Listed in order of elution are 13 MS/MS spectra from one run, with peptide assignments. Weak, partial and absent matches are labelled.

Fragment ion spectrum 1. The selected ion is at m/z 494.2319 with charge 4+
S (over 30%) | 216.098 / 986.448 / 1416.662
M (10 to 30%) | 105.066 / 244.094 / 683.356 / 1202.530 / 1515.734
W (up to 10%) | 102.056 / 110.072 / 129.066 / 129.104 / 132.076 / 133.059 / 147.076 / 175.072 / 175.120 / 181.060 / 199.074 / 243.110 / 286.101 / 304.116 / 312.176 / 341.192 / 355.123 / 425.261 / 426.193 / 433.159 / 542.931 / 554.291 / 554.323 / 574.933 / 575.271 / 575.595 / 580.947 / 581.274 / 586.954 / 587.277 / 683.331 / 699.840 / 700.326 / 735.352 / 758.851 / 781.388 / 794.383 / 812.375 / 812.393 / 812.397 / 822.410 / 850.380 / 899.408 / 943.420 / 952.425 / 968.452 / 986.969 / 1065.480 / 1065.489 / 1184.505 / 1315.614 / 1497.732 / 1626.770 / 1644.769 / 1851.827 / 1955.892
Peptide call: SQN[Deamidated]QVTIHSQDQEHGHK
Certainty: 80%
Other possibilities: SQNQ[Deamidated]VTIHSQDQEHGHK (10%)
Precursor neutral mass: 1972.898 Da
Assigned peaks, assuming the first: 1416.66: y12, 216.10: b2, 1515.73: y13, 1202.53: y10, 1497.73: y13-H2O, 1315.61: y11, 199.07: b2-NH3, 1065.48: y9, 1184.51: y10-H2O, 110.07: imm H, 700.33: y12-NH3++, 850.38: y7, 1626.77: y14-NH3, 699.84: y12-H2O++, 822.41: y14++, 341.19: y3, 735.35: y6, 129.10: y1-H2O, 102.06: imm E

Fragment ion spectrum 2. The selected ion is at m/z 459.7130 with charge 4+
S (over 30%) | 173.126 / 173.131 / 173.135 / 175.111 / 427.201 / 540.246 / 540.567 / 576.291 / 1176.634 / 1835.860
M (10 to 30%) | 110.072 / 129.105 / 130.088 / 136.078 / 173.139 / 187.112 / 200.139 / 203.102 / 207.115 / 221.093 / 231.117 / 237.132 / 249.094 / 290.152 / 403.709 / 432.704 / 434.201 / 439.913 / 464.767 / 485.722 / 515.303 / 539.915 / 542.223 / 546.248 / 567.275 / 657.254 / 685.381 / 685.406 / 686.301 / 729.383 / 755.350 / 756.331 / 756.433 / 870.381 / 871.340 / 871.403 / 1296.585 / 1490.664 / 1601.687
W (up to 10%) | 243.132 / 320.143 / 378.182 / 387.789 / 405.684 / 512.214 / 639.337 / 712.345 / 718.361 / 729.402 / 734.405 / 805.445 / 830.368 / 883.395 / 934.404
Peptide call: SIQHTYHVDVNDHDR
Certainty: 50%
Other possibilities: none close
Precursor neutral mass: 1834.823 Da
Assigned peaks: 173.13: a2, 427.20: y3, 870.38: y7, 110.07: imm H, 136.08: imm Y, 542.22: y4, 1490.66: y12-NH3, 434.20: b7++, 755.35: y6, 378.18: y6++, 712.35: b6-H2O

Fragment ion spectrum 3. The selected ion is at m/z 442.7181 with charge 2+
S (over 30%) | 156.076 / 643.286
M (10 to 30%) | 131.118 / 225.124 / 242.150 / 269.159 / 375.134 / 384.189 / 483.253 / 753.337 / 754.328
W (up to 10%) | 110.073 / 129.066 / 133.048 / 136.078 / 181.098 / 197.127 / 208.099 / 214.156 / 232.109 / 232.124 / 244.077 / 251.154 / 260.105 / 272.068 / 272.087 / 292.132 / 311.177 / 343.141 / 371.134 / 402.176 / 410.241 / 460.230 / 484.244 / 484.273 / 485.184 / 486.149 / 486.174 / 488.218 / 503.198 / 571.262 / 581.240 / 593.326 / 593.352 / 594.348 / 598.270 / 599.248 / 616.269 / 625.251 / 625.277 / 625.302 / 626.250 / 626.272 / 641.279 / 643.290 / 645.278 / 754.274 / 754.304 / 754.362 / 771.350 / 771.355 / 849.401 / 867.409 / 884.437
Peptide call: LQC[Carbamidomethyl]VDLH
Certainty: 99%
Other possibilities: none close
Chemical formula: C37H61N11O12S | Precursor neutral mass: 883.422 Da | Specificity: one end was not made by the enzyme | Order not fixed by the main ion series: none
Assigned peaks: 643.29: y5, 156.08: y1, 242.15: b2, 754.33: y6-NH3, 384.19: y3, 375.13: int. C[Carbamidomethyl]VD, 269.16: y2, 225.12: b2-NH3, 483.25: y4, 753.34: y6-H2O, 771.35: y6, 110.07: imm H, 402.18: b3, 488.22: int. C[Carbamidomethyl]VDL, 214.16: a2, 625.28: y5-H2O, 260.11: int. C[Carbamidomethyl]V, 598.27: b5-H2O, 616.27: b5, 232.11: int. C[Carbamidomethyl]V-CO, 599.25: b5-NH3

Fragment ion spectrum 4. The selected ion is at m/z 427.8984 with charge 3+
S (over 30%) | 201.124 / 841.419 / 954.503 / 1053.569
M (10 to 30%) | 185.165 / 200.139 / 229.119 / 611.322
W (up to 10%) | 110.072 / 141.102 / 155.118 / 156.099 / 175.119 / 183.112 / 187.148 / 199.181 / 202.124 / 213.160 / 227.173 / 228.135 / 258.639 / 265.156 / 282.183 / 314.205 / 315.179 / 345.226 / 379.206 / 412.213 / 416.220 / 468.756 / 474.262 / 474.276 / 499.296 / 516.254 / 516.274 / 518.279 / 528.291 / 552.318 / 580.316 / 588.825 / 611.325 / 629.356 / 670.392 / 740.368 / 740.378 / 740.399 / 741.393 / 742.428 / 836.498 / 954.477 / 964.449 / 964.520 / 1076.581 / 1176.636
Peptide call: N[Deamidated]IVITEHEVAR
Certainty: 75%
Other possibilities: NIVITEHEVAR isolated at M+1 (10%)
Precursor neutral mass: 1280.673 Da
Assigned peaks, assuming the first: 1053.57: y9, 841.42: y7, 201.12: a2, 954.50: y8, 185.17: int. IV-CO, 229.12: b2, 740.37: y6, 213.16: int. IV, 474.26: y4, 611.33: y5, 345.23: y3, 468.76: y8-H2O++, 175.12: y1, 110.07: imm H, 412.21: y7-H2O++, 518.28: y9-H2O++

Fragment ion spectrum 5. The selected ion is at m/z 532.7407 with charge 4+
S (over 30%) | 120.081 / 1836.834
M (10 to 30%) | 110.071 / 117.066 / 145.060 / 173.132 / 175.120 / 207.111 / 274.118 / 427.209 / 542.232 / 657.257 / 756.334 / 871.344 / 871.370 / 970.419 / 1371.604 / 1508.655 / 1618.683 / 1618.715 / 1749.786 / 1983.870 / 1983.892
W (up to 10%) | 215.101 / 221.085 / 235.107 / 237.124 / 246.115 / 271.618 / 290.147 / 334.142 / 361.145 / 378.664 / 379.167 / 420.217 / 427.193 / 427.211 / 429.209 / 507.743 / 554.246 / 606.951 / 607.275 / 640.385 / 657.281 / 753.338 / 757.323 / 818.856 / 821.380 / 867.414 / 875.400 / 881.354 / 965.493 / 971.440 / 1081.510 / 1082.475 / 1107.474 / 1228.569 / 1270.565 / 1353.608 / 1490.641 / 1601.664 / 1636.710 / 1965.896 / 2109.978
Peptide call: GSFSIQHTYHVDVN[Deamidated]DHDR
Certainty: 99%
Other possibilities: none close
Chemical formula: C91H130N28O32 | Precursor neutral mass: 2126.934 Da | Order not fixed by the main ion series: G1-S2
Assigned peaks: 120.08: imm F, 1836.83: y15, 657.26: y5, 871.34: y7, 1983.89: y16, 1508.66: y12, 427.21: y3, 207.11: int. SF-CO, 145.06: b2, 542.23: y4, 117.07: a2, 1749.79: y14, 1618.72: y13-H2O, 175.12: y1, 756.33: y6, 274.12: b3-H2O, 1371.60: y11, 970.42: y8, 110.07: imm H, 554.25: y9++, 1490.64: y12-H2O, 818.86: y13++, 235.11: int. SF, 1965.90: y16-H2O, 1353.61: y11-H2O, 1636.71: y13, 361.15: b4-H2O, 1107.47: y9, 379.17: b4, 290.15: y2, 1270.57: y10, 378.66: y6++, 875.40: y14++, 271.62: y4++, 215.10: int. VD

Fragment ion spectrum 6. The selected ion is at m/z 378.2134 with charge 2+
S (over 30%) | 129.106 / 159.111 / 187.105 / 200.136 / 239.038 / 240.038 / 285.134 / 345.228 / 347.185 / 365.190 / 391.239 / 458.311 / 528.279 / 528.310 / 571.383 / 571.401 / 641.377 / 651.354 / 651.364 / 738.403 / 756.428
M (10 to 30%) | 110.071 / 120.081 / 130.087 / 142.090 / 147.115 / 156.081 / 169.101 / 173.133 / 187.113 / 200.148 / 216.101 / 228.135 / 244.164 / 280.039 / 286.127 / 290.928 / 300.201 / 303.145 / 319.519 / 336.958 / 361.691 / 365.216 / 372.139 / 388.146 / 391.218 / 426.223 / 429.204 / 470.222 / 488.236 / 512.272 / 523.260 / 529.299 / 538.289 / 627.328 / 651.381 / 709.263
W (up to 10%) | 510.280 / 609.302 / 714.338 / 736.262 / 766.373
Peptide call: GGLHFPK
Certainty: 90%
Other possibilities: none close
Chemical formula: C36H54N10O8 | Precursor neutral mass: 754.412 Da | Specificity: one end was not made by the enzyme | Order not fixed by the main ion series: none
Assigned peaks: 200.14: a3, 641.38: y5, 347.19: b4-H2O, 365.19: b4, 391.24: y3, 244.16: y2, 147.12: y1, 120.08: imm F, 110.07: imm H, 130.09: y1-NH3, 228.14: b3, 510.28: y4-H2O, 609.30: b6

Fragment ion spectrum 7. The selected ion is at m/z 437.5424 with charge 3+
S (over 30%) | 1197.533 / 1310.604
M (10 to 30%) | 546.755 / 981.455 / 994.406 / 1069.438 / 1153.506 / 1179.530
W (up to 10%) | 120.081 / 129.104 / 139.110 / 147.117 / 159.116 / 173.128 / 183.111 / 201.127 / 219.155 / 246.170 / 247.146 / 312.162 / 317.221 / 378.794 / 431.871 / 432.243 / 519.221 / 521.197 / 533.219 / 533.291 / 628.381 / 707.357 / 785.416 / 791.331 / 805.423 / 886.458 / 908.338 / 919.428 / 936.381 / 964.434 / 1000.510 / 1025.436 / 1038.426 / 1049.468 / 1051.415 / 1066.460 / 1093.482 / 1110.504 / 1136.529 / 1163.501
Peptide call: LSEPAEITDAVK and a calcium ion in place of two protons (+37.947 Da), position not fixed by the fragments
Certainty: 90%
Other possibilities: none close
Precursor neutral mass: 1309.605 Da
Assigned peaks: 1197.53: y11, 1179.53: y11-H2O, 981.46: y9, 546.76: y10-H2O++, 994.41: b9, 1110.50: y10, 964.43: y9-NH3, 1093.48: y10-NH3, 201.13: b2, 129.10: y1-H2O, 173.13: a2, 431.87: parent-NH3+++, 432.24: y4, 317.22: y3, 533.29: y5, 183.11: b2-H2O

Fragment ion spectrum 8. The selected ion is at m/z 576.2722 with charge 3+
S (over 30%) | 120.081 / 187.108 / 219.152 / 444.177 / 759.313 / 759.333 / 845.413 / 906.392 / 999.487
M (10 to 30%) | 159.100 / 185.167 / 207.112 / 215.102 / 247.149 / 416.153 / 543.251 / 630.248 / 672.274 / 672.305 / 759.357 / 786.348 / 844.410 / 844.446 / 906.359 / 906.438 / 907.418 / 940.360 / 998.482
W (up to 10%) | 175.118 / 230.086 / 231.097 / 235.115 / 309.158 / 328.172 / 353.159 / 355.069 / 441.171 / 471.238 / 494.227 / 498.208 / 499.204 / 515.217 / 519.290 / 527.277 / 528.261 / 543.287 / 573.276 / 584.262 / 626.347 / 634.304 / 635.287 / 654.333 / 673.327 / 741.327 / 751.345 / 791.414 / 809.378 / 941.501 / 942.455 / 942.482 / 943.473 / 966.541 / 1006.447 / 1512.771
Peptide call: DVNDWVGPPNNN[Deamidated]GVTK
Certainty: 55%
Other possibilities: DVNDWVGPPNN[Deamidated]NGVTK (15%); DVNDWVGPPN[Deamidated]NNGVTK (10%)
Precursor neutral mass: 1725.795 Da
Assigned peaks, assuming the first: 444.18: b4, 187.11: a2, 844.41: y8, 998.48: y10, 630.25: b5, 215.10: b2, 786.35: b7, 471.24: y9++

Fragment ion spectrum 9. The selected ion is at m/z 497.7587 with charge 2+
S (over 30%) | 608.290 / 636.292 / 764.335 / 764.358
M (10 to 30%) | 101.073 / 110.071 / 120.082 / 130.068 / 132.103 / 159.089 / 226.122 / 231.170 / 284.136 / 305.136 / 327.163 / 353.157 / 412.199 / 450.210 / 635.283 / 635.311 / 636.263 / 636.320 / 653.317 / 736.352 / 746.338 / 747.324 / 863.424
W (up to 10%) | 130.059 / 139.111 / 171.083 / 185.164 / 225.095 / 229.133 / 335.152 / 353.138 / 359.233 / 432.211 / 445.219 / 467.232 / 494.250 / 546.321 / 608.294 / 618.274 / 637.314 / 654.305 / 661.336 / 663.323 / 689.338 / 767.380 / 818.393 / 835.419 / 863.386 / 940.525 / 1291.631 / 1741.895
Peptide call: HSQPWQVL
Certainty: 99%
Other possibilities: none close
Chemical formula: C46H67N13O12 | Precursor neutral mass: 993.503 Da | Specificity: one end was not made by the enzyme | Order not fixed by the main ion series: H1-S2
Assigned peaks: 764.36: b6, 636.29: b5, 132.10: y1, 231.17: y2, 353.16: b3, 450.21: b4, 863.42: b7, 412.20: int. QPW, 746.34: b6-H2O, 736.35: a6, 747.32: b6-NH3, 110.07: imm H, 608.29: a5, 835.42: a7, 618.27: b5-H2O, 335.15: b3-H2O, 359.23: y3, 432.21: b7++, 225.10: b2

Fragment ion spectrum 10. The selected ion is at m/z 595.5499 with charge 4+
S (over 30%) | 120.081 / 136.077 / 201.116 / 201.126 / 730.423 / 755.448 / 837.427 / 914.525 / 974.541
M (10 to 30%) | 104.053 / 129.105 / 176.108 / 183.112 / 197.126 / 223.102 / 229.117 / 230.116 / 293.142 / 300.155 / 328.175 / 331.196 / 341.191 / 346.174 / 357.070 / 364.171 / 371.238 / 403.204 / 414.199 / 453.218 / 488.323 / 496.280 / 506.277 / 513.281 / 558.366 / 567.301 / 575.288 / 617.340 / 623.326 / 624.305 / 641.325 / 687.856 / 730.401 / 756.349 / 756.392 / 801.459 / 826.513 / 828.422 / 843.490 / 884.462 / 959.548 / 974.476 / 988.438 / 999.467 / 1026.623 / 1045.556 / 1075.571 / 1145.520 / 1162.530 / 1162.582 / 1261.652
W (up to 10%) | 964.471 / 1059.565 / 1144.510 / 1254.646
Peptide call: DIFTTQGELLVYDKN[Deamidated]QHQTK
Certainty: 90%
Other possibilities: none close
Chemical formula: C105H163N27O36 | Precursor neutral mass: 2378.170 Da | Order not fixed by the main ion series: D1-I2, F3-Q6, G7-L9, L10-V11, H17-K20
Assigned peaks: 120.08: imm F, 201.13: a2, 837.43: y14++, 136.08: imm Y, 641.33: y5, 229.12: b2, 756.35: y6, 884.46: y7, 300.16: int. GEL, 1162.53: y9, 828.42: y14-H2O++, 624.31: y5-NH3, 513.28: y4, 1145.52: y9-NH3, 687.86: y11++, 623.33: y5-H2O, 999.47: y8

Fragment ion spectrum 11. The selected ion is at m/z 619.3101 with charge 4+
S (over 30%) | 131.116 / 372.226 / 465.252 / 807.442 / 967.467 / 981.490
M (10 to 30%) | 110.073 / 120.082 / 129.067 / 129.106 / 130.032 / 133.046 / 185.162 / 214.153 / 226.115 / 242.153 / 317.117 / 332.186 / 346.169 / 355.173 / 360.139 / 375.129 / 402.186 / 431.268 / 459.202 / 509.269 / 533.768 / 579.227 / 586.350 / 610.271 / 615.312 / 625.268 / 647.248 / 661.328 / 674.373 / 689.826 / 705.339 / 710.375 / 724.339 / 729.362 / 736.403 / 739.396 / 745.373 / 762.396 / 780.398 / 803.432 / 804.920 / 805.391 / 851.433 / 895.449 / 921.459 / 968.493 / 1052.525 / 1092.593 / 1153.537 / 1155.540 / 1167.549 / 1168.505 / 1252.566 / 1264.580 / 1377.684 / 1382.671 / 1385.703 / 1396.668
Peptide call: LQC[Carbamidomethyl]VDLHVISNDVC[Propionamide]AQVHPQK
Certainty: 40%
Other possibilities: none close
Precursor neutral mass: 2473.211 Da
Assigned peaks: 807.44: y7, 372.23: y3, 981.49: y8, 242.15: b2, 214.15: a2, 402.19: b3, 729.36: b6, 110.07: imm H, 1396.67: y12, 921.46: y16-NH3++, 689.83: y12-H2O++, 736.40: y6, 804.92: y14++, 1155.54: b20-H2O++

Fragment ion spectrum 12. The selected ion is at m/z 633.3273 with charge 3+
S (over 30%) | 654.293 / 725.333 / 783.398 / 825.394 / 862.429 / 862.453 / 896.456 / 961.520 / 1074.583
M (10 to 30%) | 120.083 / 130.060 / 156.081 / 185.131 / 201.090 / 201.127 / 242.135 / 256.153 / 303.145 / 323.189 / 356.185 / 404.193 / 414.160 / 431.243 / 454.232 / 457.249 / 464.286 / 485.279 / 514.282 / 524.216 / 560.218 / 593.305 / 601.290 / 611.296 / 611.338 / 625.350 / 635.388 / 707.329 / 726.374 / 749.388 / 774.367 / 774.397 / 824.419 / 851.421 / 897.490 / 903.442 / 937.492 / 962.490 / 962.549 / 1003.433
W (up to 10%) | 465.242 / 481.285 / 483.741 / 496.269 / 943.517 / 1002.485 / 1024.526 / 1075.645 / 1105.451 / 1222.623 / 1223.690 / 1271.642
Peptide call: TTIHSAPPGVLVASYTHF
Certainty: 90%
Other possibilities: none close
Chemical formula: C88H132N22O25 | Precursor neutral mass: 1896.960 Da | Specificity: one end was not made by the enzyme | Order not fixed by the main ion series: T1-G9, S14-Y15, H17-F18
Assigned peaks: 725.33: y6, 961.52: b10, 862.45: b9, 654.29: y5, 1074.58: b11, 937.49: y8, 593.31: b6-H2O, 120.08: imm F, 303.15: y2, 707.33: y6-H2O, 404.19: y3, 943.52: b10-H2O

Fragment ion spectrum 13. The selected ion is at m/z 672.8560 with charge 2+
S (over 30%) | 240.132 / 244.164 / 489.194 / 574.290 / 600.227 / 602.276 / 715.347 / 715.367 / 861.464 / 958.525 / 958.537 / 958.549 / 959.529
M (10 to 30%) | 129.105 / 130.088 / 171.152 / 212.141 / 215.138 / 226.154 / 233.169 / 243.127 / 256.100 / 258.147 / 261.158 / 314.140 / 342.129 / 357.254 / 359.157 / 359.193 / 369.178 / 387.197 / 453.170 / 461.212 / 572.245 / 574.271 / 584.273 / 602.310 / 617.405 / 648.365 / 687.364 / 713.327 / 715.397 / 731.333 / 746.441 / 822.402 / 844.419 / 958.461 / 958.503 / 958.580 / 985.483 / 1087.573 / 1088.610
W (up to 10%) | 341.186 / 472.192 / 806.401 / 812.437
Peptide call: GSIEPDEFLIPK
Certainty: 99%
Other possibilities: none close
Chemical formula: C62H97N13O20 | Precursor neutral mass: 1343.697 Da | Specificity: one end was not made by the enzyme | Order not fixed by the main ion series: G1-I3, F8-L9, P11-K12
Assigned peaks: 244.16: y2, 240.13: b3-H2O, 958.53: y8, 715.37: int. PDEFLI, 861.46: y7, 258.15: b3, 369.18: b4-H2O, 342.13: int. EPD, 1087.57: y9, 226.15: y2-H2O, 746.44: y6, 130.09: y1-NH3, 617.41: y5, 357.25: y3

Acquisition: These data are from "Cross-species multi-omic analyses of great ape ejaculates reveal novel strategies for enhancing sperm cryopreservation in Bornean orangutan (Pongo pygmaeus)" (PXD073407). The study's record names Pan troglodytes and Pongo pygmaeus. Conditions of this sample: material: seminal plasma. Enzyme: trypsin. Data acquired on Orbitrap Fusion.